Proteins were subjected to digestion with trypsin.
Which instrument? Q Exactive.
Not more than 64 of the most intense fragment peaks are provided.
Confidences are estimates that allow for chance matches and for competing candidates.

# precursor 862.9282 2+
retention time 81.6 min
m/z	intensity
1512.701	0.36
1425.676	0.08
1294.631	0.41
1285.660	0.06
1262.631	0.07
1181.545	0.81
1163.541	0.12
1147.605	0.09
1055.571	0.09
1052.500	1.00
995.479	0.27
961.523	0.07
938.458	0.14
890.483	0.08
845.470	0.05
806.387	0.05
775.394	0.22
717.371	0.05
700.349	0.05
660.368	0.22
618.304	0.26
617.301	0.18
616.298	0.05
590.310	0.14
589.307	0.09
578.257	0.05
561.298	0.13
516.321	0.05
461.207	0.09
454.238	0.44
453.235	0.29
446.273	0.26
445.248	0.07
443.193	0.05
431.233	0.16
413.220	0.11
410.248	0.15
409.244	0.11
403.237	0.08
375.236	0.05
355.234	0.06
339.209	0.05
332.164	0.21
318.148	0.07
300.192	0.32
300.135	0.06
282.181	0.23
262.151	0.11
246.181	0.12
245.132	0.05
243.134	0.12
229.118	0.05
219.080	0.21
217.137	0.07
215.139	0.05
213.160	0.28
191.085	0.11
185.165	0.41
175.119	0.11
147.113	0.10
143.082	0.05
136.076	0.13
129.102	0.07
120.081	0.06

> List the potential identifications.
IVSMLEGGYDVDALSR
Confidence: 99%
Could also be: n/a

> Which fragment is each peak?
y1 at 175.119, y2 at 262.151, y3 at 375.236, y4 at 446.273, y5 at 561.298, y6 at 660.368, y7 at 775.394, y8 at 938.458, y9 at 995.479, y10 at 1052.500, y11 at 1181.545, y12 at 1294.631, y13 at 1425.676, y14 at 1512.701, y15²⁺ at 806.387, b2 at 213.160, b3 at 300.192, b4 at 431.233, y11-H2O at 1163.541, b3-H2O at 282.181, b4-H2O at 413.220, a2 at 185.165, a4 at 403.237, int SM-CO at 191.085, int LE-CO at 215.139, int ML-CO at 217.137, int SM at 219.080, int LE at 243.134, int ML at 245.132, int VSM-H2O at 300.135, int VSM at 318.148, int SML at 332.164, int SMLE at 461.207, immonium Y at 136.076

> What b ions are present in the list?
b2, b3 and b4.

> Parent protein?
Histone deacetylase family protein (F7D13_04275, A0ABX6EGQ9, Methylocystis rosea), residues 282 to 297 (not unique: other genes encoding it, 1).

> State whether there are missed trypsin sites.
Zero.